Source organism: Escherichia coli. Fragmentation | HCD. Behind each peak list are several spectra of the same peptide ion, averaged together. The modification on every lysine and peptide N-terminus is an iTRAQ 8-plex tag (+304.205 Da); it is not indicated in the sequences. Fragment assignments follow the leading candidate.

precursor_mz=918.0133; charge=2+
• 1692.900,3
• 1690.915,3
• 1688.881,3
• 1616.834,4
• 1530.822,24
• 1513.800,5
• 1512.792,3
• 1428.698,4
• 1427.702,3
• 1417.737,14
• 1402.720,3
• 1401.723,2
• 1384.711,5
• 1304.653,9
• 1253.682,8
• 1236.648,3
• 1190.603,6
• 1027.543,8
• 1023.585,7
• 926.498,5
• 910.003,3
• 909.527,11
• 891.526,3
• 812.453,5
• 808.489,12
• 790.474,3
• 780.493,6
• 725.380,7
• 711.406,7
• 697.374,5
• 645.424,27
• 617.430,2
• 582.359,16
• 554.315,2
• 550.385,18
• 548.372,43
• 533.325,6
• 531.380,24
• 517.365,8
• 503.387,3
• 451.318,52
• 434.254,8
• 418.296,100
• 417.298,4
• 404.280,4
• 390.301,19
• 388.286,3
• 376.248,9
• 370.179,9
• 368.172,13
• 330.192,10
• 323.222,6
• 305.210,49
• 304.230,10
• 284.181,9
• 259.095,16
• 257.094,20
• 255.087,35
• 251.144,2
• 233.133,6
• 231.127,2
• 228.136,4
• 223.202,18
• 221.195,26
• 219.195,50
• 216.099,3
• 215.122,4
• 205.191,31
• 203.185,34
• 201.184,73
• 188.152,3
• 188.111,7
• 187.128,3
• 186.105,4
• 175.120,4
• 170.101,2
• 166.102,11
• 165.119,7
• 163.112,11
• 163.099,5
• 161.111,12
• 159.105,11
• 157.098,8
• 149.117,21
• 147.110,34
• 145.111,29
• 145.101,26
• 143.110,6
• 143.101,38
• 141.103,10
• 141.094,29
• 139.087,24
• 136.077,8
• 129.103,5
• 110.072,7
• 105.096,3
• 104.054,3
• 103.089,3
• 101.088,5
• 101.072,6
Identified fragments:
  451.318 y1 +K
  582.359 y2 +M
  711.406 y3 +E
  812.453 y4 +T
  926.498 y5 +N
  1027.543 y6 +T
  1190.603 y7 +Y
  1304.653 y8 +N
  1417.737 y9 +L
  418.296 b1 +I
  531.380 b2 +L
  645.424 b3 +N
  808.489 b4 +Y
  909.527 b5 +T
  1023.585 b6 +N
  1253.682 b8 +TE
  1384.711 b9 +M
  790.474 b4-H2O
  891.526 b5-H2O
  1236.648 b8-NH3
  390.301 a1
  503.387 a2
  617.430 a3
  780.493 a4
  104.054 imm. M
  136.077 imm. Y
  305.210 tag ion
Matches:
* ILNYTNTEMK	confident
Modified residues: only the fixed ones; Elemental formula: C67[13C]14H135N19[15N]2O24S; Monoisotopic mass: 1834.0120 Da; Backbone bonds with an ion: 9 of 9; Species: Escherichia coli; Order not fixed by the main ion series: none